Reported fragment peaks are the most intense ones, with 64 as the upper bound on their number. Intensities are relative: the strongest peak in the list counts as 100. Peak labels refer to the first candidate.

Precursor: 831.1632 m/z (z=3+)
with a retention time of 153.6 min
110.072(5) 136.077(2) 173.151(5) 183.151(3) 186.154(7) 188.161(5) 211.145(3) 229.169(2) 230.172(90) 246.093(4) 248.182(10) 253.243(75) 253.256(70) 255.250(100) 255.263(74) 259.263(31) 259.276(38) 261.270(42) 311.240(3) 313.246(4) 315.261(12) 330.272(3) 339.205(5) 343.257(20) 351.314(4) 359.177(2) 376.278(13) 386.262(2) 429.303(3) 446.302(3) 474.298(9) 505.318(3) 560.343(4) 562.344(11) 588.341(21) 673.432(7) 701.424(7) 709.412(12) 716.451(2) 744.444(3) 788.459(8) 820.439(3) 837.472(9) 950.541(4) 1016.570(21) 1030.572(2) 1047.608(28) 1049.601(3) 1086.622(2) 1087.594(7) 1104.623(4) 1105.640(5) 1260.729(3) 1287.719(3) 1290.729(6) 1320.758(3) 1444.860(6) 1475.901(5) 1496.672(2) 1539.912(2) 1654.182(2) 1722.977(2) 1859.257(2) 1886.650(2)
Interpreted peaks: whole tag 230.172, a1 315.261, internal-PLQ 339.205, b1 343.257, internal-MNI 359.177, y1 376.278, a2 446.302, b2 474.298, y2 505.318, a3 560.343, y3 562.344, b3 588.341, a4 673.432, b4 701.424, y4 709.412, b5 788.459, y5-NH3 820.439, y5 837.472, b7 1016.570, y7-NH3 1030.572, y7 1047.608, b15-H2O²⁺ 1049.601, b8 1087.594, b9 1444.860, y9 1475.901
Best candidate: [TMT6plex]-LMNISLDAK[TMT6plex]PLQFGEK[TMT6plex]
Probability correct: 0.95
PTMs: a TMT 6/10/11-plex tag on the N-terminus, a TMT 6/10/11-plex tag on K9 and a TMT 6/10/11-plex tag on K16
Calculated monoisotopic mass: 2490.4489 Da
Mass error: +7.6 ppm
Stretches of unproven order: L6-D7, P10-L11

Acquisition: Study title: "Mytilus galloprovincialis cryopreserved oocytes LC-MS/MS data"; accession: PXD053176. organism=Mytilus galloprovincialis. Recorded for this sample: material: oocytes; multiplexed conditions: seawater control, DMSO 1.5 M, ethylene glycol 1.5 M, each cryoprotectant with flash freezing or monitored slow freezing; fraction: 8. Protein digestion was performed with trypsin. The mass spectrometer used for acquisition was LTQ Orbitrap Elite.